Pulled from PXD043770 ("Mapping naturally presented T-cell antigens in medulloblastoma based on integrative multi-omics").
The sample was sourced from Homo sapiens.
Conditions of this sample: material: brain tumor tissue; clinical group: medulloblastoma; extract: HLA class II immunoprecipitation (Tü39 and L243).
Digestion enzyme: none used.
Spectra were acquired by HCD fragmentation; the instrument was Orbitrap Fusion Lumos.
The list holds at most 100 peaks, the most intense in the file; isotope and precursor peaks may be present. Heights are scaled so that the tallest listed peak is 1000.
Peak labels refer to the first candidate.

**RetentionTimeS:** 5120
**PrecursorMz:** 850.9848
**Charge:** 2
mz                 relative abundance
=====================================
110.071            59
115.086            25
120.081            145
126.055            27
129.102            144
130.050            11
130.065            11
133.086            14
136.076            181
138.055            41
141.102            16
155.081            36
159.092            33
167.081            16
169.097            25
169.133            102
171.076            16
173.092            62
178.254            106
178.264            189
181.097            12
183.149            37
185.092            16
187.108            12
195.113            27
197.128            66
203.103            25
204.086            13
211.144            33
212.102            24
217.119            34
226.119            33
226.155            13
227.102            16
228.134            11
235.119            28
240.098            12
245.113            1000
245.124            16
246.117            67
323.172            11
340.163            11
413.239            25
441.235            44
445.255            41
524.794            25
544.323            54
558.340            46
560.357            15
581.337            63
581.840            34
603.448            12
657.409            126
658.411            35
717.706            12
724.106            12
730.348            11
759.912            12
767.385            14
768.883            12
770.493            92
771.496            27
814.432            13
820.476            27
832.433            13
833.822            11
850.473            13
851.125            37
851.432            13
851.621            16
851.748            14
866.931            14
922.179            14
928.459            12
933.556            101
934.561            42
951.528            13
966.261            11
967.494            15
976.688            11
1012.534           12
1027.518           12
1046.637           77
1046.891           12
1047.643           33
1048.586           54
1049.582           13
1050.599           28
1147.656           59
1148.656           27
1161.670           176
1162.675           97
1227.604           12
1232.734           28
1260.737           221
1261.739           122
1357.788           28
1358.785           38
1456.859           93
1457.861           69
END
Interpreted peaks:
- 245.11: y2 +PE
- 441.24: y4 +PV
- 211.14: b2 +LP
- 445.26: b4 +PH
- 558.34: b5 +L
- 657.41: b6 +V
- 770.49: b7 +I
- 933.56: b8 +Y
- 1046.64: b9 +I
- 1161.67: b10 +D
- 581.34: b10^2
- 1260.74: b11 +V
- 1357.79: b12 +P
- 1456.86: b13 +V
- 130.05: y1-18
- 227.10: y2-18
- 183.15: a2
- 1232.73: a11
- 169.13: internal VP-28
- 195.11: internal PP
- 197.13: internal VP
- 235.12: internal PH
- 544.32: internal PPHLV
- 560.36: internal PHLVI
- 110.07: imm(H)
- 136.08: imm(Y)
- 246.12: y2 iso1
- 581.84: b10^2 iso1
- 658.41: b6 iso1
- 771.50: b7 iso1
- 934.56: b8 iso1
- 1047.64: b9 iso1
- 1162.68: b10 iso1
- 1261.74: b11 iso1
- 1358.79: b12 iso1
- 1457.86: b13 iso1
Best candidate: LPPHLVIYIDVPVPE
Match confidence: near certain
Molecular formula: C83H129N17O21 | Theoretical neutral mass: 1699.9549 Da | Precursor mass error: +0.1 ppm | Share of listed intensity explained: 65% | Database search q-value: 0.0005 | Protein match: NADH dehydrogenase [ubiquinone] 1 alpha subcomplex subunit 10, mitochondrial (NDUFA10, O95299) | Species: Homo sapiens | Order not shown by the fragments: L1-P2, P3-H4, P14-E15